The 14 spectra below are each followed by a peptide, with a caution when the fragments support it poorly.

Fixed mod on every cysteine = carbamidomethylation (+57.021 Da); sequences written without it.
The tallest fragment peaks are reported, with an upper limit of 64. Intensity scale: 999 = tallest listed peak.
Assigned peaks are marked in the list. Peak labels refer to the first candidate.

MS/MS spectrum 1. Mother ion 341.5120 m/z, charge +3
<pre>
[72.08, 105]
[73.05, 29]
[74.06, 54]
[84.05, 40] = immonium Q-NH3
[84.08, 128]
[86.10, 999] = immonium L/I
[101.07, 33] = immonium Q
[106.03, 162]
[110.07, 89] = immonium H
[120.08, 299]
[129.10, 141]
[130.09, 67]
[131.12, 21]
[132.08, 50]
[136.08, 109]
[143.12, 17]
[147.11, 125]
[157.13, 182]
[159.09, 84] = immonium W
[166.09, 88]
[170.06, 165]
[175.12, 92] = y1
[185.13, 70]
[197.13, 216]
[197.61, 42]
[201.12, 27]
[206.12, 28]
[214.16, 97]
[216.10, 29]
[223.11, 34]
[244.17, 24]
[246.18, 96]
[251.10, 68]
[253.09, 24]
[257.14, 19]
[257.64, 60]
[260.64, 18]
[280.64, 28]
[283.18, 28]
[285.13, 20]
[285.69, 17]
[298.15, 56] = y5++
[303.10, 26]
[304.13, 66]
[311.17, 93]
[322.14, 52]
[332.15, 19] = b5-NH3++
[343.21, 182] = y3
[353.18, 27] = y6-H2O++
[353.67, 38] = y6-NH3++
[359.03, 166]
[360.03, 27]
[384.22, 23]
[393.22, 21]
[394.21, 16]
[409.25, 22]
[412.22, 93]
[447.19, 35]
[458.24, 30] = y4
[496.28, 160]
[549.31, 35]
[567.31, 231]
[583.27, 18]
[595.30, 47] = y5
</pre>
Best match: WLQHDPAR
Posterior probability: 98%
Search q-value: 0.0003 | Order not shown by the fragments: W1-Q3, P6-A7

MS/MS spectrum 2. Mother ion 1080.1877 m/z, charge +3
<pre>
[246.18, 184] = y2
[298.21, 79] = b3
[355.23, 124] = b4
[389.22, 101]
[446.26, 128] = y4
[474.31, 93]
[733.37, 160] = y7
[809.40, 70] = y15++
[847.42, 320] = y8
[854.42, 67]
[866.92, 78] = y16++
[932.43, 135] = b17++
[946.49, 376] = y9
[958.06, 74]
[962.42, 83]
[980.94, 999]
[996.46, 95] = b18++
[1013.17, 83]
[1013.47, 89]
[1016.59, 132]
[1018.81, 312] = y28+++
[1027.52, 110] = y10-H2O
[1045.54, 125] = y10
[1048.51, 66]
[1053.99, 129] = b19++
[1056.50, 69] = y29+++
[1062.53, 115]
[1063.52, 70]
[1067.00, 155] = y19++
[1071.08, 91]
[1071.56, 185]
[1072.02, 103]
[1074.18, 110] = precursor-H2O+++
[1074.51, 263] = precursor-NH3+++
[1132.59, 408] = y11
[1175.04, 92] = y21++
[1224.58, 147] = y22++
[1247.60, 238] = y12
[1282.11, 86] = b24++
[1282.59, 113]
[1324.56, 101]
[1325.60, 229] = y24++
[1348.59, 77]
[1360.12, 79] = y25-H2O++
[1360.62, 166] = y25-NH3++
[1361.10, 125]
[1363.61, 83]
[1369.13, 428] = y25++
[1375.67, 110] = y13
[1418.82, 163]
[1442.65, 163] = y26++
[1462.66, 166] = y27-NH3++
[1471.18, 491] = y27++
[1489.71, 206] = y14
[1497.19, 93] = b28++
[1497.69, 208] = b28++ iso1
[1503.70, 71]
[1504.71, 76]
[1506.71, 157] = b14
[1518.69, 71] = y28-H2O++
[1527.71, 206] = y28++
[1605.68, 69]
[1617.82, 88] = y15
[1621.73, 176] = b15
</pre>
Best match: ALLGFSSDVTDREDDKNQDSVVNGTEAEVK
Posterior probability: 99%
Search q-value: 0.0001 | Order not shown by the fragments: S7-D8, T10-D11, R12-D14, T25-E26, A27-E28, V29-K30

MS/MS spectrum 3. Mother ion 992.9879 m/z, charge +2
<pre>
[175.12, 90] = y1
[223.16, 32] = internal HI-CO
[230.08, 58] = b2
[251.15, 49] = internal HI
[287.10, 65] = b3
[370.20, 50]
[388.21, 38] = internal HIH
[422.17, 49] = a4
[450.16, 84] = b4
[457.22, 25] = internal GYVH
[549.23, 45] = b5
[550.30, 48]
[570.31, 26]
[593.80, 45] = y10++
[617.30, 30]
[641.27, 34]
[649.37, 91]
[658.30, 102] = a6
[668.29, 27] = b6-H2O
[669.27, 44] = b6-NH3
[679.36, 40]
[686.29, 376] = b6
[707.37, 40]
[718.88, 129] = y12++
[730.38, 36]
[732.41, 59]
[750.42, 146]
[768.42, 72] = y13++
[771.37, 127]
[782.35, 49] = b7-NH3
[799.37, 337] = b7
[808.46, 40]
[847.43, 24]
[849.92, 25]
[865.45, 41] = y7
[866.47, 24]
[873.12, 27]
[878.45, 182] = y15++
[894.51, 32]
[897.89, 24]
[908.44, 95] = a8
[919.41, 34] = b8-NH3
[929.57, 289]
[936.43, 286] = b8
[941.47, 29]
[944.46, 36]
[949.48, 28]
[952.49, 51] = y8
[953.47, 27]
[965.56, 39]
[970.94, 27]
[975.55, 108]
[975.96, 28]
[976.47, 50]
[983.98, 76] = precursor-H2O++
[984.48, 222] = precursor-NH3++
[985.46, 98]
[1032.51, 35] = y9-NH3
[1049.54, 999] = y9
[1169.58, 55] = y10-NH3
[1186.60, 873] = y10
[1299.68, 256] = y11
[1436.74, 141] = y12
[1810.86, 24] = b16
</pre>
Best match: NDGYVHIHPSSVNYQVR
Posterior probability: 99%
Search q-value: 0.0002 | Order not shown by the fragments: N1-D2, S11-V16

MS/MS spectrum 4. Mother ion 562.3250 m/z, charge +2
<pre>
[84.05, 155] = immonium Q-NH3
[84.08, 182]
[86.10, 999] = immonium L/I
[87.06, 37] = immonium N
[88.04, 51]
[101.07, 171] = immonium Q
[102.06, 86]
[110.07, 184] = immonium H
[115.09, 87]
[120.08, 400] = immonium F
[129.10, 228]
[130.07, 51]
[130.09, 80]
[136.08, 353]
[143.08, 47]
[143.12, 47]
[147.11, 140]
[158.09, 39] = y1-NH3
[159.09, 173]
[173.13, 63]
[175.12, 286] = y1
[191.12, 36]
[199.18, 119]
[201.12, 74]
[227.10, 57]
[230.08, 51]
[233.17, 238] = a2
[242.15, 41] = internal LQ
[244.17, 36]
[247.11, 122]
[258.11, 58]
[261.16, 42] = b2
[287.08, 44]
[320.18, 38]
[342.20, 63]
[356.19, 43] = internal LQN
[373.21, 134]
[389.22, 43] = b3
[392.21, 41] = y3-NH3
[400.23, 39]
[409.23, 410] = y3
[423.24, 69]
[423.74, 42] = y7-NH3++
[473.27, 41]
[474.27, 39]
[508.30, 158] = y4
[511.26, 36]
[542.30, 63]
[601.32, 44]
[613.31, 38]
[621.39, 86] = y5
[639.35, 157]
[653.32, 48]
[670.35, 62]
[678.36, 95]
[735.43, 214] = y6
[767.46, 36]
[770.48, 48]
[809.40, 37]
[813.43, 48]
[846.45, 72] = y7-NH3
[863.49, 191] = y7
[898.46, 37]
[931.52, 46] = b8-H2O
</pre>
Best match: FLQNLVPHR
Posterior probability: 99%
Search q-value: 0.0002 | Order not shown by the fragments: F1-L2, P7-H8

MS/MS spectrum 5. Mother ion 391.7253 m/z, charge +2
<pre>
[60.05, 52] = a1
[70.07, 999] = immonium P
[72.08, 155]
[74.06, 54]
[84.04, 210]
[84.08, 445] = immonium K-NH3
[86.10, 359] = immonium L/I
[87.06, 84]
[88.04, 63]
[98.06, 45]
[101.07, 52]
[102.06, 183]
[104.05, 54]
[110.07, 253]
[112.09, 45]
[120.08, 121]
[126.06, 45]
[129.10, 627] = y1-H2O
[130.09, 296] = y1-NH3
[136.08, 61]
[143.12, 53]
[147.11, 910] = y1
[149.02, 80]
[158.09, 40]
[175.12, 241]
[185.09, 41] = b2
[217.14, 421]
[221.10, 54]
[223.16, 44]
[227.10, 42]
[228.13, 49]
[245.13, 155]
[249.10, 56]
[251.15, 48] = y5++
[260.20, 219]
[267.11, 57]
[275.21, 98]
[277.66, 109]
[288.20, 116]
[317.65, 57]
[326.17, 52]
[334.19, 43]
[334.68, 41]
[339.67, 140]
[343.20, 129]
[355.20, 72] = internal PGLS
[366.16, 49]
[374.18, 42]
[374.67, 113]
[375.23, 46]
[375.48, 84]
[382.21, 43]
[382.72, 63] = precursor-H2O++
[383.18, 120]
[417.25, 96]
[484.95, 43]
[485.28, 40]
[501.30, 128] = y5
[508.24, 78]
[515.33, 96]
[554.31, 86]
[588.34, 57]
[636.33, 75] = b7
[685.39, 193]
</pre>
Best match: SPPPGLSK
Posterior probability: 55%
Other candidates: none of these [45%]

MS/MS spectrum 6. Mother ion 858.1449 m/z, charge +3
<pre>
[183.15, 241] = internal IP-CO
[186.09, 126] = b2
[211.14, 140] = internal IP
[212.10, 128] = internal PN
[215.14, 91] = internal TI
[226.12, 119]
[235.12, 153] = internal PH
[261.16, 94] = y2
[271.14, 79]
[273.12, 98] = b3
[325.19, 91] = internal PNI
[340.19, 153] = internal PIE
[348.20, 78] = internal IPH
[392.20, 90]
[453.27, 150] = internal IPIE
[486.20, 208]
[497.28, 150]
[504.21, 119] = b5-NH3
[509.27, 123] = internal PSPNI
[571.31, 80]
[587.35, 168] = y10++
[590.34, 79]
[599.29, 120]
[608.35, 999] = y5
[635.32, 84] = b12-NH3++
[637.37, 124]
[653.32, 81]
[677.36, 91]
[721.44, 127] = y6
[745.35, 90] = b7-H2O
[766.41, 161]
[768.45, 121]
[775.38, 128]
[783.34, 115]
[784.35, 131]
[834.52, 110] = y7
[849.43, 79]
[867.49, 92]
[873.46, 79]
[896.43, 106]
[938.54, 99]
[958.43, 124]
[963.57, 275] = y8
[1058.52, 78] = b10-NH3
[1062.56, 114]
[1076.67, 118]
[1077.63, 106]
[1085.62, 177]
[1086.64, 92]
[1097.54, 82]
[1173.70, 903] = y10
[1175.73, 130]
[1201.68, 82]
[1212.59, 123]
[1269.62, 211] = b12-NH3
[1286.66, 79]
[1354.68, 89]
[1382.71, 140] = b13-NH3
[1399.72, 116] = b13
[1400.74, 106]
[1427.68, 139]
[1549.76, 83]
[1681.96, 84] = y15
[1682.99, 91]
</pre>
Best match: QGSFTIEKPSPNIPIELIPHINK
Posterior probability: 90%
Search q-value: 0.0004 | Order not shown by the fragments: Q1-G2, F4-K8, P9-I13, P14-I15, P19-I21, N22-K23

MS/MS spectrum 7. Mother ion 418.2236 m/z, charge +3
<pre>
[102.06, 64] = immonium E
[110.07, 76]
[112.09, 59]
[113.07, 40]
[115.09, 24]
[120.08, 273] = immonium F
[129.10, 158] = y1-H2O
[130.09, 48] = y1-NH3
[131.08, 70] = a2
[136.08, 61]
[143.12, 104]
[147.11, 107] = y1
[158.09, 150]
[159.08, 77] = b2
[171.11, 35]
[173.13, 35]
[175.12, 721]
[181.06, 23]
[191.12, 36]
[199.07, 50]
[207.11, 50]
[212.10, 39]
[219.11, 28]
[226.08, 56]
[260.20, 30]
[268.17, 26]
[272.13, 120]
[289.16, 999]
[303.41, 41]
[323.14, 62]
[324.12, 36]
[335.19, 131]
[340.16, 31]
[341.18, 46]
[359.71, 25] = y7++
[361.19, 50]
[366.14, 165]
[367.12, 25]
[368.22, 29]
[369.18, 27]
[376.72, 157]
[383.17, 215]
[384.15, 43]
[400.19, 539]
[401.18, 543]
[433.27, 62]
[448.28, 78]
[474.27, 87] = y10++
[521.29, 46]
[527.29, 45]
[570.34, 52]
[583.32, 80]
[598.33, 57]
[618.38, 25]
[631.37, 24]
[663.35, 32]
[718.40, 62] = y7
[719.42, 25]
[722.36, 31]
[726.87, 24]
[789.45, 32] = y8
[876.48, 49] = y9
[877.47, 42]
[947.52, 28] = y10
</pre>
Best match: ASFASASAEVGKK
Posterior probability: 90%
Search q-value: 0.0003 | Order not shown by the fragments: A1-S2, S7-K12

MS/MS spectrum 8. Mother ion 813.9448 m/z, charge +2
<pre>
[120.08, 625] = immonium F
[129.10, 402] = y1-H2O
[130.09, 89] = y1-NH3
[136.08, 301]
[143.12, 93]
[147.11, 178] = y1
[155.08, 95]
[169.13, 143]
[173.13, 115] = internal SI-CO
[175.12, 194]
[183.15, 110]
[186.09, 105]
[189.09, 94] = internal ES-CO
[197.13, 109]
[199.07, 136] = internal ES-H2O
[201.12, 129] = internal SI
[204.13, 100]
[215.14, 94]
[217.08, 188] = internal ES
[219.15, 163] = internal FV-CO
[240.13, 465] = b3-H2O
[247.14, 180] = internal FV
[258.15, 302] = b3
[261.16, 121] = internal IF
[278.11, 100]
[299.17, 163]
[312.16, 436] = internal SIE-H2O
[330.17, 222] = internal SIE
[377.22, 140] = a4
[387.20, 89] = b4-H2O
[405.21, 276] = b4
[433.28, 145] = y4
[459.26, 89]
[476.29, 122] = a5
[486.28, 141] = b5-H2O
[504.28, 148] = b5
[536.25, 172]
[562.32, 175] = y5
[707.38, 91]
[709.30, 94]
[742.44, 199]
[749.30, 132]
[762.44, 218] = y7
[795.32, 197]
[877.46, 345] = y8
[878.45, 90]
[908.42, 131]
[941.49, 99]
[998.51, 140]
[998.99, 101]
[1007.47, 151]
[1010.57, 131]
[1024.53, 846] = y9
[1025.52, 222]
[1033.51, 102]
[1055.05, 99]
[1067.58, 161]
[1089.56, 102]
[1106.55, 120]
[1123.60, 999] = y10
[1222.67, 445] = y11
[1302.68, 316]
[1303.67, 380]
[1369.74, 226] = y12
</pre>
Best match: GSIFVVFDSIESAKK
Posterior probability: 99%
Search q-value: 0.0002 | Order not shown by the fragments: G1-I3, S9-I10, S12-K14

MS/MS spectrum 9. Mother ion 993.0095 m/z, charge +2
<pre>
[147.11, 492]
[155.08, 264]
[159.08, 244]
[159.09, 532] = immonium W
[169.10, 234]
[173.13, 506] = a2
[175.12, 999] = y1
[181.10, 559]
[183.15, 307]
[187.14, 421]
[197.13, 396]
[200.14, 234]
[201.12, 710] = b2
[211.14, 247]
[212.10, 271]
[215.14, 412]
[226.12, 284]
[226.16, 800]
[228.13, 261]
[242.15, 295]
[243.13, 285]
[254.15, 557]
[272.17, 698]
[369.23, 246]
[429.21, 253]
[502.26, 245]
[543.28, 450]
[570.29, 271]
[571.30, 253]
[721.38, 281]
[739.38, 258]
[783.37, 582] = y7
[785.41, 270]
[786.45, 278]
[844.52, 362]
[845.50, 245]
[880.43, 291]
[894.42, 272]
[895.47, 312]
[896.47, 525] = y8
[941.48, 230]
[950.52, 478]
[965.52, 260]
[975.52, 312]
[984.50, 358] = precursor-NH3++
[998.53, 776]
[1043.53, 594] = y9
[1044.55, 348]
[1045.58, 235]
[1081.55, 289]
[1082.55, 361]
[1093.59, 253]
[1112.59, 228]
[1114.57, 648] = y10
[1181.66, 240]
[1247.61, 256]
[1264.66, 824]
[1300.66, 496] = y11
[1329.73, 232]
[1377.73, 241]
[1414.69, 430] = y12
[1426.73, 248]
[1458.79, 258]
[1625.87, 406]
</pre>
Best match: TVLGSINWAFLGVDEAHR
Posterior probability: 90%
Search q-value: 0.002 | Order not shown by the fragments: T1-V2, L3-I6, G12-H17

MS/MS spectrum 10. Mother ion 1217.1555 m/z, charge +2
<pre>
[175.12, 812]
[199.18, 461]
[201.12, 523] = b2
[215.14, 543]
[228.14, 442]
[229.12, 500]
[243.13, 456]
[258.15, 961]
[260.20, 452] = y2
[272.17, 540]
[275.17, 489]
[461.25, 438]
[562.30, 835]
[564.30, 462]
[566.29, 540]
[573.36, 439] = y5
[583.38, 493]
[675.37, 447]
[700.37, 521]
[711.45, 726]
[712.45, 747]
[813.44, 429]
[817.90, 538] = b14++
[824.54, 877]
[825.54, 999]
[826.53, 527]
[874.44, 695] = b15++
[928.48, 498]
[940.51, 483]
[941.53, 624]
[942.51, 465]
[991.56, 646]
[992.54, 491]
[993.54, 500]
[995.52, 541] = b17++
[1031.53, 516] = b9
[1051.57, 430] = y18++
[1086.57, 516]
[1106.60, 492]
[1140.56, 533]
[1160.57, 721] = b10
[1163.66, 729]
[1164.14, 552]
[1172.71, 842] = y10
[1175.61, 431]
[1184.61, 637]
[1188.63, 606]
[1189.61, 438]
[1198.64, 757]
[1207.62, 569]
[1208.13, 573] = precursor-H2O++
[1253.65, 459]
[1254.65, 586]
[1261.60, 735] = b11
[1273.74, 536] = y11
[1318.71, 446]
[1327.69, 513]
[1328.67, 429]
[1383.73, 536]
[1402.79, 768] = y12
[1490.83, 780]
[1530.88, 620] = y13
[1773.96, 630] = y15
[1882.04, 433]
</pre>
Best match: LSMSQLNEKETPFELIEALLK
Posterior probability: 99%
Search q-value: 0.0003 | Order not shown by the fragments: L1-S2, S4-L6, N7-E8, P12-E14, A18-L19, L20-K21

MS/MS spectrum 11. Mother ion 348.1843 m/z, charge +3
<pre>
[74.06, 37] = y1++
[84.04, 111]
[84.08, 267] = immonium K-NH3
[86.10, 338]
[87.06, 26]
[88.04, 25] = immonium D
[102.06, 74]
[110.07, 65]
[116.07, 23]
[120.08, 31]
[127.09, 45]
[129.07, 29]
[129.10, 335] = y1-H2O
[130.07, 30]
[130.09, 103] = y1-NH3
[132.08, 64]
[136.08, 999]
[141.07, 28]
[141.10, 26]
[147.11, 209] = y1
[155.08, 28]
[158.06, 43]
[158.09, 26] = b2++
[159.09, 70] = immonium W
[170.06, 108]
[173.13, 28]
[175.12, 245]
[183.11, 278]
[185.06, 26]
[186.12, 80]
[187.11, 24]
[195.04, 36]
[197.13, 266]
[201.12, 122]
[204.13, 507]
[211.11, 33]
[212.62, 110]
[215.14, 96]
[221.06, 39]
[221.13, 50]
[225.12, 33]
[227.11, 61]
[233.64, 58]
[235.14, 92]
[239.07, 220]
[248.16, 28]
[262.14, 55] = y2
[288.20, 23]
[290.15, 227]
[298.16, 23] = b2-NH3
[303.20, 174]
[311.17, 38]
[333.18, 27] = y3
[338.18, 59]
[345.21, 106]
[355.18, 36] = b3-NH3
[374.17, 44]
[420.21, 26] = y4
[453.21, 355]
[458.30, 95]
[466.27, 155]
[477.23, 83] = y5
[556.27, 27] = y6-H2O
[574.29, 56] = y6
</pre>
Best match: WKGPPGSADK
Posterior probability: 90%
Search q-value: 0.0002 | Order not shown by the fragments: W1-K2, G3-P4

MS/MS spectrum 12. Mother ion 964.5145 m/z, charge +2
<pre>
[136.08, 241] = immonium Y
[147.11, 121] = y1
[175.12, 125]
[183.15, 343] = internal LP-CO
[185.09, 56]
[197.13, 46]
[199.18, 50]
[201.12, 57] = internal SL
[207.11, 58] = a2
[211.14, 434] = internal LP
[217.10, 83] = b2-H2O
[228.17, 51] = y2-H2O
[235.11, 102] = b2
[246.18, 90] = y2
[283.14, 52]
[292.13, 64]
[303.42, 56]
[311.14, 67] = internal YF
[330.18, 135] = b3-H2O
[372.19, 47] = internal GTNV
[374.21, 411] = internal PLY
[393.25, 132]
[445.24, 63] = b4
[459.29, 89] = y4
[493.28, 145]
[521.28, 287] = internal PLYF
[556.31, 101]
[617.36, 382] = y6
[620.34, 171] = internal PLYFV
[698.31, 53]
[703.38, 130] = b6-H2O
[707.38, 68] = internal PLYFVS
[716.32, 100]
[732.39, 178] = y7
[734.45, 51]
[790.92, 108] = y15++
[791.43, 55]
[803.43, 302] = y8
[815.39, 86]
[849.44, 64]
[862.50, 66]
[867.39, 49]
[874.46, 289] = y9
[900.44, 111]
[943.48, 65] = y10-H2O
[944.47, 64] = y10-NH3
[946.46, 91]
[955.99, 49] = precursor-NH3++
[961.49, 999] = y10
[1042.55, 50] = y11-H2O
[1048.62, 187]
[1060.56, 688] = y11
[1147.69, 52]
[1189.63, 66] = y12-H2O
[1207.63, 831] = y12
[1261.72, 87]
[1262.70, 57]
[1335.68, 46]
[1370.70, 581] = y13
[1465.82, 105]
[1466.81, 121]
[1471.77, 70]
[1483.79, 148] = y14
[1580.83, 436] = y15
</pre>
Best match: FSLPLYFVSAADGTNVVK
Posterior probability: 99%
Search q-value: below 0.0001 | Order not shown by the fragments: F1-S2, G13-T14, N15-V16

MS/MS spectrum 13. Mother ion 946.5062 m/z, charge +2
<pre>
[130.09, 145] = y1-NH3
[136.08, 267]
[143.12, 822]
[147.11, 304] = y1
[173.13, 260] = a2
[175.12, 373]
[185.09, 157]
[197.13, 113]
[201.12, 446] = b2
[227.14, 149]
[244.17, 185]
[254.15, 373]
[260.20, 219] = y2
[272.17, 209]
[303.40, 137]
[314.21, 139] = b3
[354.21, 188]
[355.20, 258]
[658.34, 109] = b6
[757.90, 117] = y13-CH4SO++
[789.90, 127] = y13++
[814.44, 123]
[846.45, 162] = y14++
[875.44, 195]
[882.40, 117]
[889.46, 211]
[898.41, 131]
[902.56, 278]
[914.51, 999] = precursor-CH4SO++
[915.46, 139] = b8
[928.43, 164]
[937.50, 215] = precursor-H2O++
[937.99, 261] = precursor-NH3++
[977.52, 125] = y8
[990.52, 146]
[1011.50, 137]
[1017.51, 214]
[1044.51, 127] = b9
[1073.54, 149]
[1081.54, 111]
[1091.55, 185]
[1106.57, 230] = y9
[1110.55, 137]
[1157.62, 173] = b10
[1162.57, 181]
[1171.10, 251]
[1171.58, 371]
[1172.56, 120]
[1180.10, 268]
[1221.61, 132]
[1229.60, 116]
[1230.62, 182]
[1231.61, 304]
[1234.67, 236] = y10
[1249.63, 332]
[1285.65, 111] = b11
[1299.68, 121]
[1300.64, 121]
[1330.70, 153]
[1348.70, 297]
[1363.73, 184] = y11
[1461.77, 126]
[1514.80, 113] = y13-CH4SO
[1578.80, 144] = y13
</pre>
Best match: SLLSQEKEELQM[Oxidation]SLLK
Posterior probability: 99%
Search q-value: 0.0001 | Order not shown by the fragments: S1-L2, S4-Q5, M12-L14

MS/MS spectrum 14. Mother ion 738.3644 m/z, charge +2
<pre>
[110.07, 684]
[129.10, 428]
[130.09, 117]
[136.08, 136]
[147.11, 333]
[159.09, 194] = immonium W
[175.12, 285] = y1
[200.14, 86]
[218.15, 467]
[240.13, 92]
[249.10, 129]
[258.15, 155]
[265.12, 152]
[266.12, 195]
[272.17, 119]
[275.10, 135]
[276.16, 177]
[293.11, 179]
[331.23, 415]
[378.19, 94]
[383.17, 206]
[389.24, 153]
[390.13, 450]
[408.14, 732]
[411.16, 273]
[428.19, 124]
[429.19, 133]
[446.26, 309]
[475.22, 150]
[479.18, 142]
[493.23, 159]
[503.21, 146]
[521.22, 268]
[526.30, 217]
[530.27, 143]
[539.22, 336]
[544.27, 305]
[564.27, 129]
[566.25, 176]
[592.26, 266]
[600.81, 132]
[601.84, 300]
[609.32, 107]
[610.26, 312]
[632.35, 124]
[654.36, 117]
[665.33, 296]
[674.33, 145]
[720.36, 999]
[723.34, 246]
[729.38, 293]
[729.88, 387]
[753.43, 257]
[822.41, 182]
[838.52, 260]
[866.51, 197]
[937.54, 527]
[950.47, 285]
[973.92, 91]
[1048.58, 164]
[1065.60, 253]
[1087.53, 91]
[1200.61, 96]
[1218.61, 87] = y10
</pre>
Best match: WADLEEKKDADR
Posterior probability: 60%
Other candidates: none of these [40%]

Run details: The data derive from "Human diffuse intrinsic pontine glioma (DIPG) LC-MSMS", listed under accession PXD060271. The sample was prepared from Homo sapiens. Recorded for this sample: material: cells; extract: anti-Flag immunoprecipitation. Digestion: trypsin. Mass spectrometer Q Exactive HF, fragmentation HCD.